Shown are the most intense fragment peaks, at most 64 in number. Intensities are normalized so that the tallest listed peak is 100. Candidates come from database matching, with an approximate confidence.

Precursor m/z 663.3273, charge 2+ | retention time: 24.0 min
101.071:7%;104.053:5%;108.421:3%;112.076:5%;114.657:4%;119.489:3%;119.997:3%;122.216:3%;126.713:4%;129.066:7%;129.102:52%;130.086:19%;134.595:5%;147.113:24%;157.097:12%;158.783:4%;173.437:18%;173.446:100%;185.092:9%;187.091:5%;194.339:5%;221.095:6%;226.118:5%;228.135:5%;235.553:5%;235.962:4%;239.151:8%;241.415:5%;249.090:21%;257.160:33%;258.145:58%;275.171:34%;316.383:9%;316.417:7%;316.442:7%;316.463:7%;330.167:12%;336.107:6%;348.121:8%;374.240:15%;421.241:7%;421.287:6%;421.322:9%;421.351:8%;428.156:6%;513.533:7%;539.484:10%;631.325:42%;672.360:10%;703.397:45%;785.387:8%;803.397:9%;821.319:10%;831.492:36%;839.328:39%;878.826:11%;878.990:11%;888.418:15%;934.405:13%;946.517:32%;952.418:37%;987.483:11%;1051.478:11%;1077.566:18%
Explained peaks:
| m/z | ion |
|---|---|
| 147.113 | y(1) +K |
| 275.171 | y(2) +Q |
| 374.240 | y(3) +V |
| 703.397 | y(6) +SEL |
| 831.492 | y(7) +K |
| 946.517 | y(8) +D |
| 1077.566 | y(9) +M |
| 249.090 | b(2) +M[Oxidation]T |
| 839.328 | b(7) |
| 952.418 | b(8) +L |
| 1051.478 | b(9) +V |
| 129.102 | y(1)-H2O |
| 130.086 | y(1)-NH3 |
| 257.160 | y(2)-H2O |
| 258.145 | y(2)-NH3 |
| 185.092 | b(2)-CH4SO |
| 821.319 | b(7)-H2O |
| 888.418 | b(8)-CH4SO |
| 934.405 | b(8)-H2O |
| 987.483 | b(9)-CH4SO |
| 221.095 | a(2) |
| 631.325 | prec-CH4SO++ |
| 228.135 | int. VQ |
| 330.167 | int. SEL |
| 348.121 | int. TMD |
| 101.071 | imm(Q) |
| 104.053 | imm(M) |
Putative peptide: M[Oxidation]TMDKSELVQK 99%
PTMs: oxidation on M1
Elemental formula: C54H96N14O20S2
Theoretical neutral mass: 1324.6367 Da
Precursor error: +2.5 ppm
Share of listed intensity explained: 64%
Bond coverage: 8 of 10
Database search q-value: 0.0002
From protein: 14-3-3 protein beta/alpha (YWHAB, P31946)
Position in protein: 1-11
Species: Homo sapiens
Order not shown by the fragments: M1-T2, S6-E7

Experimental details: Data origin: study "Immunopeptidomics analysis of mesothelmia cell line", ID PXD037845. The sample under study is from Homo sapiens. Protease digestion: not performed. The instrument used was Orbitrap Fusion.